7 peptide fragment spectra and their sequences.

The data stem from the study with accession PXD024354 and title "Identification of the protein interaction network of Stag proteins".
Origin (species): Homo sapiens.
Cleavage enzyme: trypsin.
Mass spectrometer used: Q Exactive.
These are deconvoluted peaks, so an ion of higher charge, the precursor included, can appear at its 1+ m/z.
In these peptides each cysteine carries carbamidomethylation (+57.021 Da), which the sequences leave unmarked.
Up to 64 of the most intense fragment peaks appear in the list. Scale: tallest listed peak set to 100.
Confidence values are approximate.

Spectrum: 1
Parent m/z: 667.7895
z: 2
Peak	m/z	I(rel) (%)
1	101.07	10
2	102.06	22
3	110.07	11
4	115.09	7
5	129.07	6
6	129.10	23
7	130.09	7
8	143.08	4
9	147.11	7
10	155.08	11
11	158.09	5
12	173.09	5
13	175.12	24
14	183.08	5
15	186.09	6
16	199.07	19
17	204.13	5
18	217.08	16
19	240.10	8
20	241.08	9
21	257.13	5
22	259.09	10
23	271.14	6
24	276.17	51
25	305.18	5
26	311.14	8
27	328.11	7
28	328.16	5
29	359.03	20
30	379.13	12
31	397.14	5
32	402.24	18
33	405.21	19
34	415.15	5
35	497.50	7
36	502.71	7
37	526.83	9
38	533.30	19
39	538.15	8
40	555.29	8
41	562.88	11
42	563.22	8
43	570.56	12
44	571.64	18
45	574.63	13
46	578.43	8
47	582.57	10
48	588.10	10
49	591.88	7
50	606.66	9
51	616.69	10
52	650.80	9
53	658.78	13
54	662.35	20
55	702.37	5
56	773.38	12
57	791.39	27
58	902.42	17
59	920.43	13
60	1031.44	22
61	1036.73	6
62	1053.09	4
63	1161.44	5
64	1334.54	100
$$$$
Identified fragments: {"175.12": "y1 +R", "276.17": "y2 +T", "405.21": "y3 +E", "533.30": "y4 +K", "791.39": "y6 +EE", "920.43": "y7 +E", "199.07": "b2 +[-17.0265]-QS", "415.15": "b4 +SE", "158.09": "y1-NH3", "773.38": "y6-H2O", "902.42": "y7-H2O", "397.14": "b4-H2O", "658.78": "prec-H2O 2+", "101.07": "immonium Q", "102.06": "immonium E"}
Peptide matches:
1. [-17.0265]-QSSEEEEKETR (confidence 99%)
Modified residues: cyclisation to pyroglutamate on the N-terminus
Backbone bonds with an ion: 7 of 10
Protein match: Zinc transporter SLC39A7 (SLC39A7, Q92504)

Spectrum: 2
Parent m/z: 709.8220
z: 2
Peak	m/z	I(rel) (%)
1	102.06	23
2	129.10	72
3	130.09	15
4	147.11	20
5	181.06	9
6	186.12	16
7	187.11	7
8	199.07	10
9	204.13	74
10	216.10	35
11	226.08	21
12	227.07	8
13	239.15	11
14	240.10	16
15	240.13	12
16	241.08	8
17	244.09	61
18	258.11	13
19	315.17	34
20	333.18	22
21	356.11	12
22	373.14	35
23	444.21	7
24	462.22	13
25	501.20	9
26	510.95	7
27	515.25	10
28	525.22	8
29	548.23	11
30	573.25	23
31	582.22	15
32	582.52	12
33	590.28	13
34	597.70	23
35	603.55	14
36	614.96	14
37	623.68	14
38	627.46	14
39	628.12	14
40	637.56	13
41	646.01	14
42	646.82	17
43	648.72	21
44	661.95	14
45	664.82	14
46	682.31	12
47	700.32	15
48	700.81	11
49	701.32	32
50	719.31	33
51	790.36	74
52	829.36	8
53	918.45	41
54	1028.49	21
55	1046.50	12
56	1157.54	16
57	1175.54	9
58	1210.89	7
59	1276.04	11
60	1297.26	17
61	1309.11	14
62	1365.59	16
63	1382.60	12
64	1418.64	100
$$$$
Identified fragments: {"147.11": "y1 +K", "204.13": "y2 +G", "333.18": "y3 +E", "462.22": "y4 +E", "590.28": "y5 +Q", "719.31": "y6 +E", "790.36": "y7 +A", "918.45": "y8 +K", "1046.50": "y9 +Q", "1175.54": "y10 +E", "244.09": "b2 +NE", "373.14": "b3 +E", "501.20": "b4 +Q", "700.32": "b6 +KA", "829.36": "b7 +E", "129.10": "y1-H2O", "130.09": "y1-NH3", "186.12": "y2-H2O", "187.11": "y2-NH3", "315.17": "y3-H2O", "444.21": "y4-H2O", "573.25": "y5-NH3", "1028.49": "y9-H2O", "515.25": "y9-NH3 2+", "1157.54": "y10-H2O", "226.08": "b2-H2O", "227.07": "b2-NH3", "356.11": "b3-NH3", "682.31": "b6-H2O", "216.10": "a2", "700.81": "prec-H2O 2+", "701.32": "prec-NH3 2+", "1418.64": "prec", "240.10": "internal EQ-H2O", "258.11": "internal EQ", "102.06": "immonium E"}
Peptide matches:
1. NEEQKAEQEEGK (confidence 99%)
Modified residues: none
Backbone bonds with an ion: 10 of 11
Protein match: Pinin (PNN, Q9H307)

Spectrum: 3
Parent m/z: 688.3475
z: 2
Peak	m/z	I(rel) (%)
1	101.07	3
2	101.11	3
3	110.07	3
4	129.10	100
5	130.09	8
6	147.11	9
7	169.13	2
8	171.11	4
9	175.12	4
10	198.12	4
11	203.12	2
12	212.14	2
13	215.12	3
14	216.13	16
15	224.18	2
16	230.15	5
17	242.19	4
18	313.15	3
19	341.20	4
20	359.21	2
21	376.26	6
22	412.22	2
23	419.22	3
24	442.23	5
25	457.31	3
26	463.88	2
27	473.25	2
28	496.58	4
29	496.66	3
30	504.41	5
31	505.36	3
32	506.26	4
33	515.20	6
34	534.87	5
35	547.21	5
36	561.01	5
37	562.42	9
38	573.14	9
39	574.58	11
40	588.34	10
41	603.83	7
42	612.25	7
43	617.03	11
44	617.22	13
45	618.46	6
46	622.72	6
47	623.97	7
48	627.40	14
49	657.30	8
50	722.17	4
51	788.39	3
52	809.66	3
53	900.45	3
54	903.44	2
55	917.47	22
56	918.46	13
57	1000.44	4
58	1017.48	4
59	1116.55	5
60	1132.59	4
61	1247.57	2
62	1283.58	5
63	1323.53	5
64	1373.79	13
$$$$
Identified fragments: {"147.11": "y1 +K", "376.26": "y3 +TK", "588.34": "y5 +PD", "903.44": "y8 +DAE", "1017.48": "y9 +N", "1116.55": "y10 +V", "1247.57": "y11 +M", "359.21": "b3 +KMV", "473.25": "b4 +N", "1000.44": "b9", "129.10": "y1-H2O", "130.09": "y1-NH3", "341.20": "b3-H2O", "101.11": "a1"}
Peptide matches:
1. KMVNDAEPDTKK (confidence 90%)
Modified residues: none
Backbone bonds with an ion: 7 of 11
Protein match: ATP-dependent RNA helicase DDX18 (DDX18, Q9NVP1)

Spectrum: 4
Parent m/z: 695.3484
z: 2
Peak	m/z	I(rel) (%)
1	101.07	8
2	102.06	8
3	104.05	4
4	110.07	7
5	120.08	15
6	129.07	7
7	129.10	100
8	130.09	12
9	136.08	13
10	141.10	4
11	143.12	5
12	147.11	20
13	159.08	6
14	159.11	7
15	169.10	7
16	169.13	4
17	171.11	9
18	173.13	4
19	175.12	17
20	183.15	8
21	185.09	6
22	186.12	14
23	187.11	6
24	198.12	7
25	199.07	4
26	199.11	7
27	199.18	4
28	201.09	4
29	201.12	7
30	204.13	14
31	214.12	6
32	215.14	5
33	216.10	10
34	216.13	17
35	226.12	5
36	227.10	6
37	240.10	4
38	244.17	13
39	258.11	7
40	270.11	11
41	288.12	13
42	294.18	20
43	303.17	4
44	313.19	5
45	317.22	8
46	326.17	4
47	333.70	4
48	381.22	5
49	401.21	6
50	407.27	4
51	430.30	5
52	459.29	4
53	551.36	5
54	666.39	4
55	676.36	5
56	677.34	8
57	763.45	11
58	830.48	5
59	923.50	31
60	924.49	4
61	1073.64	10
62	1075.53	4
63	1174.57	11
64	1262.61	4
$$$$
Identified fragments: {"147.11": "y1 +K", "204.13": "y2 +G", "317.22": "y3 +L", "430.30": "y4 +I", "1174.57": "y10", "216.13": "b2 +SK", "303.17": "b3 +S", "129.10": "y1-H2O", "130.09": "y1-NH3", "186.12": "y2-H2O", "187.11": "y2-NH3", "198.12": "b2-H2O", "199.11": "b2-NH3", "102.06": "immonium E", "136.08": "immonium Y"}
Peptide matches:
1. SKSYDSYEILGK (confidence 99%)
Modified residues: none
Backbone bonds with an ion: 6 of 11
Protein match: Small subunit processome component 20 homolog (UTP20, O75691)

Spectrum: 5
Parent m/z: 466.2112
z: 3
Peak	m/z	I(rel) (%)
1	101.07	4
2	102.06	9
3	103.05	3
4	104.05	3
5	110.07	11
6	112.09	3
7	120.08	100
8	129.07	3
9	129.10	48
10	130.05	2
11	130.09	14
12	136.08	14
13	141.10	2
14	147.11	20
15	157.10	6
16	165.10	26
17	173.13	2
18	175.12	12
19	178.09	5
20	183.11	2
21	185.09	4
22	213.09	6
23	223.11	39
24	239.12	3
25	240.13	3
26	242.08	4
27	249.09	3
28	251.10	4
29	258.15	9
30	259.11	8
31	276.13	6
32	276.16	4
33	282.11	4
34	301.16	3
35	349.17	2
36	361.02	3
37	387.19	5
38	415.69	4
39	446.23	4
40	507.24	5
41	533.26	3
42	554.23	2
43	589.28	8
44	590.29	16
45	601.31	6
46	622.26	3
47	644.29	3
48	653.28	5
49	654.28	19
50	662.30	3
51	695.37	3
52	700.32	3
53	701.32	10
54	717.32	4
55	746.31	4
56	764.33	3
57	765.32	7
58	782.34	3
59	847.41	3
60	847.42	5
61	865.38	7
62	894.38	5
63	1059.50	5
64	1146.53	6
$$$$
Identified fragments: {"147.11": "y1 +K", "349.17": "y3 +SD", "446.23": "y4 +P", "533.26": "y5 +S", "662.30": "y6 +E", "847.42": "y8 +GK", "1059.50": "y10 +PD", "1146.53": "y11 +S", "251.10": "b2 +SY", "129.10": "y1-H2O", "130.09": "y1-NH3", "644.29": "y6-H2O", "387.19": "y7-NH3 2+", "717.32": "b7-H2O", "223.11": "a2", "102.06": "immonium E", "136.08": "immonium Y"}
Peptide matches:
1. SYSPDGKESPSDK (confidence 99%)
Modified residues: none
Backbone bonds with an ion: 8 of 12
Protein match: Matrin-3 (MATR3, P43243)

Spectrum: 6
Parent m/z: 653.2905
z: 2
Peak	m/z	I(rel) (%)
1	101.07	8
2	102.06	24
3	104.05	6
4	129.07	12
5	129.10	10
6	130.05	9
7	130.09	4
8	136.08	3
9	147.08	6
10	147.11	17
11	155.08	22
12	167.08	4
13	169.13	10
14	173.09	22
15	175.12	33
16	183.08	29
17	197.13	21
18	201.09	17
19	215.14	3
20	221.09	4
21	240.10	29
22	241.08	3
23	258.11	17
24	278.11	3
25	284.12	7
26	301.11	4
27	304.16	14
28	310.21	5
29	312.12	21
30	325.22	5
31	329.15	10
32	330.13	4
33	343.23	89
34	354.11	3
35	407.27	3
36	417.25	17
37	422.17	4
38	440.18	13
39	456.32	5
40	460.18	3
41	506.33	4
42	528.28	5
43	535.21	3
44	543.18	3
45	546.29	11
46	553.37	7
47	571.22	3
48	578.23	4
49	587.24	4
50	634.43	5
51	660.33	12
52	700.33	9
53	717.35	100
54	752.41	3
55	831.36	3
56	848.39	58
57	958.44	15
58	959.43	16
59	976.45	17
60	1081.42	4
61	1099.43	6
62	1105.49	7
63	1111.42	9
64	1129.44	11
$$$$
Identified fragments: {"175.12": "y1 +R", "304.16": "y2 +E", "417.25": "y3 +L", "546.29": "y4 +E", "660.33": "y5 +N", "717.35": "y6 +G", "848.39": "y7 +M", "976.45": "y8 +Q", "1105.49": "y9 +E", "201.09": "b2 +EA", "330.13": "b3 +E", "528.28": "y4-H2O", "700.33": "y6-NH3", "831.36": "y7-NH3", "958.44": "y8-H2O", "959.43": "y8-NH3", "183.08": "b2-H2O", "312.12": "b3-H2O", "440.18": "b4-H2O", "571.22": "b5-H2O", "102.06": "a1", "173.09": "a2", "240.10": "internal EQ-H2O", "258.11": "internal EQ", "301.11": "internal GNE", "329.15": "internal AEQ", "101.07": "immonium Q", "104.05": "immonium M"}
Peptide matches:
1. EAEQMGNELER (confidence 99%)
Modified residues: none
Backbone bonds with an ion: 9 of 10
Protein match: Nuclear mitotic apparatus protein 1 (NUMA1, Q14980)

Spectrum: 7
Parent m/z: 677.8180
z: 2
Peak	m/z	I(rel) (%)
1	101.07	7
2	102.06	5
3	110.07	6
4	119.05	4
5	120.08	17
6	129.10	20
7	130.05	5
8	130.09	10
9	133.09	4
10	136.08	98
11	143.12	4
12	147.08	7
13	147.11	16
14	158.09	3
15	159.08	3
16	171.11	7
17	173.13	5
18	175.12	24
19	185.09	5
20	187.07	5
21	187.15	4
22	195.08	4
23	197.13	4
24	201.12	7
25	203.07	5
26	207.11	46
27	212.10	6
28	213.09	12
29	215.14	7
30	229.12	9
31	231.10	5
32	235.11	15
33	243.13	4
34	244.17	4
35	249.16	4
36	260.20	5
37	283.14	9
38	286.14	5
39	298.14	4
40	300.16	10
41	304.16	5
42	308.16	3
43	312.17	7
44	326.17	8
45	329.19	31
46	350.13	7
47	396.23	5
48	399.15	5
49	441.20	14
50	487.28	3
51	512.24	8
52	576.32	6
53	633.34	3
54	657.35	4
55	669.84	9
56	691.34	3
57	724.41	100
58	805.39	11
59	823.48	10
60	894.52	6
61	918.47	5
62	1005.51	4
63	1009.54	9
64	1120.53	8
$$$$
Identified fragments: {"147.11": "y1 +K", "260.20": "y2 +L", "576.32": "y5 +ANM", "691.34": "y6 +D", "805.39": "y7 +N", "918.47": "y8 +L", "1005.51": "y9 +S", "1120.53": "y10 +D", "235.11": "b2 +YA", "350.13": "b3 +D", "129.10": "y1-H2O", "130.09": "y1-NH3", "207.11": "a2", "136.08": "immonium Y"}
Peptide matches:
1. YADSLNDANMLK (confidence 99%)
Modified residues: none
Backbone bonds with an ion: 8 of 11
Protein match: Unconventional myosin-Vc (MYO5C, Q9NQX4)